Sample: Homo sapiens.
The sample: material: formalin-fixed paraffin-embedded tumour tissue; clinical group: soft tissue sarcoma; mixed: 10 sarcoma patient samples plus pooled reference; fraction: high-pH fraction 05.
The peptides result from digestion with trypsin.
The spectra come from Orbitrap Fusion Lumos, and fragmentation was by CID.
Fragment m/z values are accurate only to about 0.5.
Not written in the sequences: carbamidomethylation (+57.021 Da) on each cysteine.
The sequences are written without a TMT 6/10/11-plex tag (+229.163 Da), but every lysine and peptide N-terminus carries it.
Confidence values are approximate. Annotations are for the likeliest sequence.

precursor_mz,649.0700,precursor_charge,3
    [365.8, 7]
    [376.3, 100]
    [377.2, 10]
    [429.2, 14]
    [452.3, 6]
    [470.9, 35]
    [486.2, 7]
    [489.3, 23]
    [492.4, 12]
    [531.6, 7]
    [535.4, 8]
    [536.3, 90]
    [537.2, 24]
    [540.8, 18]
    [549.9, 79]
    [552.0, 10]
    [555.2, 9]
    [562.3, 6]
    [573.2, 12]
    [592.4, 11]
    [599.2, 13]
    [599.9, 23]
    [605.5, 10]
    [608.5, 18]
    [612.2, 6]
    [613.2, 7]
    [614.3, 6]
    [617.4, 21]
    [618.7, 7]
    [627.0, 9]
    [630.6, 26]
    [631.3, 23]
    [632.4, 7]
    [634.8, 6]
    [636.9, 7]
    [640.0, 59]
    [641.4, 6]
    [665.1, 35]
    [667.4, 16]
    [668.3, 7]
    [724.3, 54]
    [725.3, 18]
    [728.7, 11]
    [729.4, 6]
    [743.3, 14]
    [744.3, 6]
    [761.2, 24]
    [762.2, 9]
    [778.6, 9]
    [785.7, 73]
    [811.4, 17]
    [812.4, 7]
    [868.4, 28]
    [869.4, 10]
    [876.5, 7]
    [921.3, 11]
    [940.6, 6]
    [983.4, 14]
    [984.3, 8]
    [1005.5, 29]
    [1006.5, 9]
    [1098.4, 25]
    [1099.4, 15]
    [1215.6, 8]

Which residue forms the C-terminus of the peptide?
Lysine, K.

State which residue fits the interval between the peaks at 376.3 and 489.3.
The two peaks differ by 113.0; this matches leucine or isoleucine (L/I), residue mass 113.1.

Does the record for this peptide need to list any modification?
No, none to report.

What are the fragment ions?
376.3 y1, 489.3 y2, 617.4 y3, 365.8 y4²⁺, 940.6 y6, 470.9 y6²⁺, 535.4 y7²⁺, 876.5 b6, 1005.5 b7, 552.0 b8²⁺, 1215.6 b9, 608.5 b9²⁺, 665.1 b10²⁺, 785.7 b12²⁺, 377.2 y1 13C, 1006.5 b7 13C

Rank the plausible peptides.
GLTEFVEPIIQIK
Match confidence: 0.99

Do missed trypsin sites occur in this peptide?
It has none.